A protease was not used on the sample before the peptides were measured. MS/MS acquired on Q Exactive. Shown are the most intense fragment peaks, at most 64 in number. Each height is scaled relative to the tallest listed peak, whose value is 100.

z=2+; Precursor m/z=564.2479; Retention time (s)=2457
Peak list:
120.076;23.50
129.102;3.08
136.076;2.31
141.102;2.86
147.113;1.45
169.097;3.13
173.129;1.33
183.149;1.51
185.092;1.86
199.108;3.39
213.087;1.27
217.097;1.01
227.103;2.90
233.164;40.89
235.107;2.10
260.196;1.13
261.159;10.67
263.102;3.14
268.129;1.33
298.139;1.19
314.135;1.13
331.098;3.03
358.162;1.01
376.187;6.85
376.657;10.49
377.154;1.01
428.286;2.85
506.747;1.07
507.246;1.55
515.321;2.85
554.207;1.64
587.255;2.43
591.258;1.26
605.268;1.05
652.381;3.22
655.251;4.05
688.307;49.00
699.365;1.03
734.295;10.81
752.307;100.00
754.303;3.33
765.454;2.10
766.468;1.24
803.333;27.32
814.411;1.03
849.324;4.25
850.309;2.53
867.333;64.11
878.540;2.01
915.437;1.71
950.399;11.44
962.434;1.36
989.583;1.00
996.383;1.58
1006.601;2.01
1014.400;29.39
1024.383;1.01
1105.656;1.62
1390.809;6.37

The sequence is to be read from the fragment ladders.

The precursor ion (m/z 564.2479, charge 2+) has a neutral mass of 1126.481 Da.

y series | from C-terminus | start H2O + H+ (19.018):
y 554.207: +535.189 = a gap, left open
y 655.251: +101.044 = T
y 752.307: +97.056 = P
y 867.333: +115.026 = D
y 1014.400: +147.067 = F
From the last y ion to the whole peptide (MH+): 113.09 = L/I

Start at 1.007 (a proton) and follow the b series from the N-terminus:
b2 261.159: +260.152 = a gap that may be F + L/I (this step gives no order)
b3 376.187: +115.028 = D
b 962.434: +586.247 = a gap, left open
Subtract the last b ion from the whole peptide (MH+, less water): 147.04 = M(+15.99)

The complement of y 554.207 lies 388.15 from b 962.434: a gap, left open

From these steps alone: LFDPT<gap 388.15>M(ox). Each L may be isoleucine.

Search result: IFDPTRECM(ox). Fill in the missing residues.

388.15 = REC (calculated 388.153)
Total: 1126.479 Da calculated, 1126.481 Da from the precursor.

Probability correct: 0.99
Fragment ions: 554.21 (y4) | 655.25 (y5) | 752.31 (y6) | 376.66 (y6 2+) | 867.33 (y7) | 1014.40 (y8) | 261.16 (b2) | 376.19 (b3) | 962.43 (b8) | 591.26 (y5-CH4SO) | 688.31 (y6-CH4SO) | 734.30 (y6-H2O) | 803.33 (y7-CH4SO) | 849.32 (y7-H2O) | 850.31 (y7-NH3) | 950.40 (y8-CH4SO) | 996.38 (y8-H2O) | 233.16 (a2) | 185.09 (internal DP-CO) | 199.11 (internal PT) | 213.09 (internal DP) | 235.11 (internal FD-CO) | 263.10 (internal FD) | 314.14 (internal DPT)